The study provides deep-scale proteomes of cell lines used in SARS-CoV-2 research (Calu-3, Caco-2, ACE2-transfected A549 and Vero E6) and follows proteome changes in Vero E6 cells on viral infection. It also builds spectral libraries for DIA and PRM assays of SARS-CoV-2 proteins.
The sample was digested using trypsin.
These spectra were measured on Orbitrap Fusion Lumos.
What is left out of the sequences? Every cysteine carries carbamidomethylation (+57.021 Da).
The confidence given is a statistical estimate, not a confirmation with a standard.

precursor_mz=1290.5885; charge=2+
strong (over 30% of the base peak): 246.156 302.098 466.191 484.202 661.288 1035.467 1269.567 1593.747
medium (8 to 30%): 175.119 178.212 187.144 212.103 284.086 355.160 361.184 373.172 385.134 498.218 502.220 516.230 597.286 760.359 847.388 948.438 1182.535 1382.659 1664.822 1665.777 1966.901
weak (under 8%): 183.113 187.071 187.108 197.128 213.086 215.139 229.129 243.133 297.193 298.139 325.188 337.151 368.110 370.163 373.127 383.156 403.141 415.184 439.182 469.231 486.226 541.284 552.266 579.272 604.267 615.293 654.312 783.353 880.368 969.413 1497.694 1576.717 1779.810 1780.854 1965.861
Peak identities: y1 175.119, y2 246.156, y3 361.184, y5 604.267, y6 661.288, y7 760.359, y8 847.388, y9 948.438, y10 1035.467, y11 1182.535, y12 1269.567, y13 1382.659, y15 1593.747, y17 1779.810, y19 1965.861, b2 187.071, b3 302.098, b6 615.293, y2-NH3 229.129, y15-NH3 1576.717, b3-H2O 284.086, b4-H2O 383.156, b5-H2O 484.202, b6-H2O 597.286, b7-H2O 654.312, b8-H2O 783.353, b10-H2O 969.413, int(SV) 187.108, int(TI-CO) 187.144, int(TI-H2O) 197.128, int(PN) 212.103, int(TI) 215.139, int(PNL) 325.188, int(GDVT) 373.172, int(IGED) 415.184
Top candidate: EGDVTIGEDAPNLSFSTSVGNEDAR [firm, 99%]
Formula: C106H166N30O45
Bonds covered: 17 of 24